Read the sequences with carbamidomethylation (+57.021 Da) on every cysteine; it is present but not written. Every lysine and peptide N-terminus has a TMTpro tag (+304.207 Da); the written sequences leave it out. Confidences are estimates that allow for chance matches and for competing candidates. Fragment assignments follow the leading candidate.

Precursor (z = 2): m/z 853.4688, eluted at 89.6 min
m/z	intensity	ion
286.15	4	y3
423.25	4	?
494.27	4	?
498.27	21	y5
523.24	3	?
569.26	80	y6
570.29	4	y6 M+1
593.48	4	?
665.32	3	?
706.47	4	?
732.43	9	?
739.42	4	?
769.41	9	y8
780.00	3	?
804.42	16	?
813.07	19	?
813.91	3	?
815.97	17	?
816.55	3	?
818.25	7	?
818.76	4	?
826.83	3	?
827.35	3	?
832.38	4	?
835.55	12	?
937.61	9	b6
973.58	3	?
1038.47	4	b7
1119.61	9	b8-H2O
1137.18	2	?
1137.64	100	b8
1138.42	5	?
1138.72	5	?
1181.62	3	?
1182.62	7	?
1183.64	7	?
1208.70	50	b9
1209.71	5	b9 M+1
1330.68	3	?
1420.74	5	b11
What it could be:
- LAEYGVTVAPDPLG (0.90)
Mods: only the fixed ones
Chemical formula: C72[13C]7H125N15[15N]2O24
Cleavages seen: 5 of 13
Protein: Methionine aminopeptidase (map, A0A291QEH5)
Residues: 265-278
Stretches of unproven order: L1-V6, P10-D11, P12-G14

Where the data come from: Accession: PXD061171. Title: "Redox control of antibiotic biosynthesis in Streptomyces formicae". This sample is of Streptomyces formicae origin. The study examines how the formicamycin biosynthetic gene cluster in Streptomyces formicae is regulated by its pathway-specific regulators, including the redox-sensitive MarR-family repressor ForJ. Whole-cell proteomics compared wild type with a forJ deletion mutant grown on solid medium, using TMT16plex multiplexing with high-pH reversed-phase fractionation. Recorded for this sample: material: whole-cell biomass; medium: SFM agar; time: 5 days growth. The sample was digested using trypsin. Spectra from Orbitrap Eclipse, fragmentation method CID. Fragments were measured at unit resolution, so match them within 0.5 m/z.